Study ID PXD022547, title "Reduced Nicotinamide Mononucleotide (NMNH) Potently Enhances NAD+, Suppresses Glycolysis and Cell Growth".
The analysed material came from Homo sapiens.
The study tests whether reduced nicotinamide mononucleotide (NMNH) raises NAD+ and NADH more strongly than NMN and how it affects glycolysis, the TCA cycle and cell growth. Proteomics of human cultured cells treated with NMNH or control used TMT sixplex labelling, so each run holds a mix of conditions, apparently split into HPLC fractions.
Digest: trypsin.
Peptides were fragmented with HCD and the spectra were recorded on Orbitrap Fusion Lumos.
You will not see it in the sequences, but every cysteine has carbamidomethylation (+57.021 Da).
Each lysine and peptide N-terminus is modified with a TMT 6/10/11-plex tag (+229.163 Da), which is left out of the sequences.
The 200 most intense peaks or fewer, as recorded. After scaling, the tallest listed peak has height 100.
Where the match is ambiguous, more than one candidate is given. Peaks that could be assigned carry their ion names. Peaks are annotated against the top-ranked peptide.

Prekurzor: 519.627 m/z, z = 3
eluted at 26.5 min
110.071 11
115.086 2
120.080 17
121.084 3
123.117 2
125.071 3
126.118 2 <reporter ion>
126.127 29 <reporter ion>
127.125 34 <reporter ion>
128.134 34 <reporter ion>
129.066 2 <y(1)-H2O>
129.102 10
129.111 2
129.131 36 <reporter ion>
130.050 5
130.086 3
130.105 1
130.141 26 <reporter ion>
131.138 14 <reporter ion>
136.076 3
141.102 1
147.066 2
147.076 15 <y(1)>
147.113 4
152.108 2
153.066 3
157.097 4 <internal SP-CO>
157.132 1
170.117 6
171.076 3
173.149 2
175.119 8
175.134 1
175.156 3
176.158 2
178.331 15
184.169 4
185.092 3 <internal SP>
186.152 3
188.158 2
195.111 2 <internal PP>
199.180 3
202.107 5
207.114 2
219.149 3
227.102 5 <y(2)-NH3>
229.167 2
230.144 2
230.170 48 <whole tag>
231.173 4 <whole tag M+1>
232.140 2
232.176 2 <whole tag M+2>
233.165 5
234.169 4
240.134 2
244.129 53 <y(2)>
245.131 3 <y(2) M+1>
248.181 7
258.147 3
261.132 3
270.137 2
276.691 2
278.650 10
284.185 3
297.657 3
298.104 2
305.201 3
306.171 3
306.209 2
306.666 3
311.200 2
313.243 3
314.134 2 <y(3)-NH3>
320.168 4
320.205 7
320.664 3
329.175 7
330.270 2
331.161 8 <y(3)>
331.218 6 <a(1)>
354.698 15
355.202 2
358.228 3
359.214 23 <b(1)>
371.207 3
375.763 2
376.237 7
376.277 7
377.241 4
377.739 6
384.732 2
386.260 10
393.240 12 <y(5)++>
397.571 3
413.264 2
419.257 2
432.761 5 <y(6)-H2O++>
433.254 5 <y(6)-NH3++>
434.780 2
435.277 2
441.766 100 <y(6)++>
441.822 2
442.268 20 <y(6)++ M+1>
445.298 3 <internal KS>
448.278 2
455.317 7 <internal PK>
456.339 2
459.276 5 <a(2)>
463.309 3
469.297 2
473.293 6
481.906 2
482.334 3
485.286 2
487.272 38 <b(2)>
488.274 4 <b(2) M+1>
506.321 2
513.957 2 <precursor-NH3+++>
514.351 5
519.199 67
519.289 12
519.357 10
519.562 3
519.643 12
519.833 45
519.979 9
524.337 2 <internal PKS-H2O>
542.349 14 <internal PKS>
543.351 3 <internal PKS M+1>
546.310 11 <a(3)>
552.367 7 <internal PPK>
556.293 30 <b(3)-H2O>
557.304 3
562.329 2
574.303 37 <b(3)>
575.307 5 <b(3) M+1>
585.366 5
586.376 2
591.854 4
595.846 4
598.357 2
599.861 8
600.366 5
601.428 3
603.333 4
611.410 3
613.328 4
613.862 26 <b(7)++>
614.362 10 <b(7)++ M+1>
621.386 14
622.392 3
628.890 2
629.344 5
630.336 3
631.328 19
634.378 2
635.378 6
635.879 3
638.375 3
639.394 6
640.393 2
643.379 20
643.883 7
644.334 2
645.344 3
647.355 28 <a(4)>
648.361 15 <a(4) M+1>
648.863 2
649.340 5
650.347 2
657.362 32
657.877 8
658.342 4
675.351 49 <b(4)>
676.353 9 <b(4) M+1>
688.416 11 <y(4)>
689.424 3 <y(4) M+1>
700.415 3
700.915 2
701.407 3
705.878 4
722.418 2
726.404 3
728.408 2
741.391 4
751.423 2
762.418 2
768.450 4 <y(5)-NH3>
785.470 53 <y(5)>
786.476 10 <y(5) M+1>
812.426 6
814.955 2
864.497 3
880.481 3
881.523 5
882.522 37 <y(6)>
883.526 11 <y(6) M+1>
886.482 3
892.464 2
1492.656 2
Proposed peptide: EQSTPPKSPQ - firm
Formula: C62[13C]8H115N15[15N]2O22
Calculated monoisotopic mass: 1555.8612 Da
Share of listed intensity explained: 56%
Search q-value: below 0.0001
Protein's organism: Homo sapiens